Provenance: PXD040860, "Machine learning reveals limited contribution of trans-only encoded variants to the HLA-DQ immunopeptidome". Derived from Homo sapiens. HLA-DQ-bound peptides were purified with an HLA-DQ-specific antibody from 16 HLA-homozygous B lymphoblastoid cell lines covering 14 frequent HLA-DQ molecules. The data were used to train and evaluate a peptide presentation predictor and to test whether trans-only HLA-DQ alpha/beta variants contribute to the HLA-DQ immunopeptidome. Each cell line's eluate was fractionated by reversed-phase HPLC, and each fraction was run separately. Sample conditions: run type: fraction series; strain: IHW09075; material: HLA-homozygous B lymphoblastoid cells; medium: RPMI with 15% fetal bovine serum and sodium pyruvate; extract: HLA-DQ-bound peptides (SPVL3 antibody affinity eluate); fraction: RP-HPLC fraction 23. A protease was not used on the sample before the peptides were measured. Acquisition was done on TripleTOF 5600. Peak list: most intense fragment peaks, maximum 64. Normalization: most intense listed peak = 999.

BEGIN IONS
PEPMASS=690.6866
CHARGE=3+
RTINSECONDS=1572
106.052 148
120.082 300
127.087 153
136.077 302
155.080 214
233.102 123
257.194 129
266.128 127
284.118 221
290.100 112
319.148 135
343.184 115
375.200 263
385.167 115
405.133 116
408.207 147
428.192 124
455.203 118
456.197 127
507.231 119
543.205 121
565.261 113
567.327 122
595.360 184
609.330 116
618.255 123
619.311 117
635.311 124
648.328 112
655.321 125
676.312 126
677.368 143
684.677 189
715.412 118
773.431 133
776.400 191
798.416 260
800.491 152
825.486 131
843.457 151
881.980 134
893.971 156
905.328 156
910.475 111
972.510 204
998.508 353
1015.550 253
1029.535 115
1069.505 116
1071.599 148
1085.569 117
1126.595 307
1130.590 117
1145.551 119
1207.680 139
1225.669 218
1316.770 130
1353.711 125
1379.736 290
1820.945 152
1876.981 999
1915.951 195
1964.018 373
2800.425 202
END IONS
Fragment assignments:
y1 +S	106.052
y15 2+	893.971
y16 +E	1915.951
b2 +GP	155.080
b3 +E	284.118
b5 +AT	456.197
b7 +WR	798.416
b9 +LS	998.508
b10 +K	1126.595
b11 +V	1225.669
b12 +Q	1353.711
b12 2+	677.368
b15 2+ +FVY	881.980
y3-H2O	290.100
b11-H2O	1207.680
a2	127.087
p-H2O 3+	684.677
int(VQF)	375.200
imm(F)	120.082
imm(Y)	136.077
Peptide call: GPEATWRLSKVQFVYDSS - 0.98
Molecular formula: C94H140N24O29
Mass error: +7.8 ppm
Explained intensity: 36%
Bonds covered: 10 of 17
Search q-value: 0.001
Order not shown by the fragments: G1-P2, A4-T5, W6-R7, L8-S9, F13-Y15, D16-S17